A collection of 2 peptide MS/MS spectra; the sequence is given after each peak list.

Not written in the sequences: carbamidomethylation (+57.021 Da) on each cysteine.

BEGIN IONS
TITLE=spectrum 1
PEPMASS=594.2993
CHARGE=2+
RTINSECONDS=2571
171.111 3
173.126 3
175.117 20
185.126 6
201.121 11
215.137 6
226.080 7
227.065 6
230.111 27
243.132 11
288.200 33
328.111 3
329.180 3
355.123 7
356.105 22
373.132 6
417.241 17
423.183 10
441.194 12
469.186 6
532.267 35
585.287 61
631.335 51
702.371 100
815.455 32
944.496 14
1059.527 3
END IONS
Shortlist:
1) QN[Deamidated]Q[Deamidated]IAVDEIR, 95%
Mods: deamidation on N2 and deamidation on Q3
Fragment assignments:
171.111  internal-AV
175.117  y1
185.126  internal-IA
215.137  internal-Q[Deamidated]I-CO
226.080  b2-H2O
227.065  b2-NH3
243.132  internal-Q[Deamidated]I
288.200  y2
355.123  b3-H2O
356.105  b3-NH3
373.132  b3
417.241  y3
469.186  b4-NH3
532.267  y4
585.287  parent-H2O++
631.335  y5
702.371  y6
815.455  y7
944.496  y8
1059.527  y9

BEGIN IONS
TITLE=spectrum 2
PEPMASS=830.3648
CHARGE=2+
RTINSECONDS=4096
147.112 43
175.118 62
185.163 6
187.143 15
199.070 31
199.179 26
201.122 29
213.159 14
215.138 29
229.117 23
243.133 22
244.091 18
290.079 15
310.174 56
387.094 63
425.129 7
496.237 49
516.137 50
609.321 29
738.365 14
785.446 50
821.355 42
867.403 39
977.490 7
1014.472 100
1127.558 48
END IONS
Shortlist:
1) QN[Deamidated]CELFEQ[Deamidated]LGEYK, 98%
Mods: deamidation on N2 and deamidation on Q8
Fragment assignments:
147.112  y1
215.138  internal-EL-CO
243.133  internal-EL
244.091  b2
290.079  internal-CE
310.174  y2
387.094  b3-NH3
496.237  y4
516.137  b4-NH3
609.321  y5
738.365  y6
821.355  parent-H2O++
867.403  y7
1014.472  y8
1127.558  y9

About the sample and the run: The sample was sourced from Homo sapiens. The study examines ancient dental calculus proteomes from 45 individuals spanning the Neolithic to Greco-Roman periods in the Pontic-Caspian steppe and neighbouring regions. The aim is to trace the emergence and intensification of dairying among early steppe pastoralists, with extraction blanks processed alongside the samples. Enzyme: trypsin. Tandem mass spectra were obtained on Q Exactive.